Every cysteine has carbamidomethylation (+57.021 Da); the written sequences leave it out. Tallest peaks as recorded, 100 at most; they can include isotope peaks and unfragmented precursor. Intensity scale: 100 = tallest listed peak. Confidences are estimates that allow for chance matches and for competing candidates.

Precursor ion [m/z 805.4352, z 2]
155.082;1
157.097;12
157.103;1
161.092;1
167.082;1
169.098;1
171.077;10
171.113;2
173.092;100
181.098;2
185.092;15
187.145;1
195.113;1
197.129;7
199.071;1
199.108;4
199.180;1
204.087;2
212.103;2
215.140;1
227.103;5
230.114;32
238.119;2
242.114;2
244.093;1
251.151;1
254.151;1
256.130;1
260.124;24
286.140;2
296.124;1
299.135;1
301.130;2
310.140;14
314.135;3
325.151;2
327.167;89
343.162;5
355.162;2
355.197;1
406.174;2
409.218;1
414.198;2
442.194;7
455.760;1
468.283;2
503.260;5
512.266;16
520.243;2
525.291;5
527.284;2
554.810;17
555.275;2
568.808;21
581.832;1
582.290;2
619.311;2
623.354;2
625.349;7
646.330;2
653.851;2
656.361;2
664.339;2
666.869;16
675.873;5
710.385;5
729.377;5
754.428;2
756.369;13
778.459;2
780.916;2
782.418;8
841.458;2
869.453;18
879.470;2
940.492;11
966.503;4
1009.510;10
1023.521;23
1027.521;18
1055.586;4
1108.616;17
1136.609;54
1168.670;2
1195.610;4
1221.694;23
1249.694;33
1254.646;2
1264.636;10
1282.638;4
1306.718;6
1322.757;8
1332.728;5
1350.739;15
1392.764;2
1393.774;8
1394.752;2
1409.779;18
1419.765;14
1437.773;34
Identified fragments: 173.092: y2 | 260.124: y3 | 1055.586: y11 | 1168.670: y12 | 185.092: b2 | 314.135: b3 | 442.194: b4 | 555.275: b5 | 782.418: b7 | 879.470: b8 | 966.503: b9 | 1023.521: b10 | 512.266: b10(2+) | 1136.609: b11 | 568.808: b11(2+) | 1249.694: b12 | 625.349: b12(2+) | 1350.739: b13 | 675.873: b13(2+) | 1437.773: b14 | 155.082: y2-H2O | 242.114: y3-H2O | 343.162: y4-H2O | 167.082: b2-H2O | 296.124: b3-H2O | 503.260: b10-H2O(2+) | 1332.728: b13-H2O | 666.869: b13-H2O(2+) | 1419.765: b14-H2O | 710.385: b14-H2O(2+) | 157.097: a2 | 286.140: a3 | 414.198: a4 | 527.284: a5 | 1108.616: a11 | 1221.694: a12 | 1409.779: a14 | 169.098: internal AP | 171.113: internal GI | 187.145: internal IT-CO | 197.129: internal IT-H2O | 199.108: internal PE-CO | 215.140: internal IT | 227.103: internal PE | 238.119: internal APS-H2O | 256.130: internal APS | 355.162: internal PEQ | 355.197: internal PSGI | 468.283: internal PSGII
ID: SPEQIRAPSGIITSPG, 0.99
PTMs: none
Elemental formula: C69H116N20O24
Monoisotopic mass: 1608.8471 Da
Error: +5.4 ppm
Backbone bonds with an ion: 12 of 15
Neutral mass: 1608.856 Da

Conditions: MHC-II (I-Ab) complexes were immunoprecipitated with Y-3P antibody, acid-eluted and cleaned by SCX and C18 solid-phase extraction. Bacterial pellets were lysed in SDC and digested with Lys-C/trypsin. Nano-LC C18 reversed phase with positive-mode HCD DDA on a Q Exactive. The peptides were not produced by a protease digestion step. Run on Q Exactive.